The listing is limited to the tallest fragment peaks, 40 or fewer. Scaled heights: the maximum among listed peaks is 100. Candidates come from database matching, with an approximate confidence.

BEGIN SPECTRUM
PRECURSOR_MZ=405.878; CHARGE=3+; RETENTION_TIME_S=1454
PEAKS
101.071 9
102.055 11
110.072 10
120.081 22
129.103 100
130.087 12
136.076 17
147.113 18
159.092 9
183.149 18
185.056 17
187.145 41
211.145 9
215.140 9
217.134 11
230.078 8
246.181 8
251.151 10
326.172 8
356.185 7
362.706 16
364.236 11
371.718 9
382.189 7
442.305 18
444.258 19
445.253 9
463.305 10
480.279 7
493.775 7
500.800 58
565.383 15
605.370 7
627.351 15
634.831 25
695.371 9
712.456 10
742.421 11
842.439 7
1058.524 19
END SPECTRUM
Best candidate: DNPFHYPVVK, very strong, 99%
Calculated monoisotopic mass: 1214.6084 Da; Matched intensity: 41%; Protein: ATP-dependent 6-phosphofructokinase (pfkA, A0A1M6DFJ2); Precursor neutral mass: 1214.612 Da
Fragment annotation:
- immonium H, 110.072
- immonium F, 120.081
- y(1)-H2O, 129.103
- y(1)-NH3, 130.087
- immonium Y, 136.076
- y(1), 147.113
- b(2), 230.078
- y(2), 246.181
- y(6) 2+, 371.718
- PFH internal, 382.189
- y(4), 442.305
- y(7) 2+, 445.253
- y(8) 2+, 493.775
- y(5), 605.370
- y(6), 742.421

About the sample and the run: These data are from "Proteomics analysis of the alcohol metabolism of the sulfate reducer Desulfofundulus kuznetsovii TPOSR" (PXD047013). organism=Desulfofundulus sp. TPOSR. Proteins were cut into peptides with trypsin. Instrument and fragmentation method: Orbitrap Exploris 480, HCD.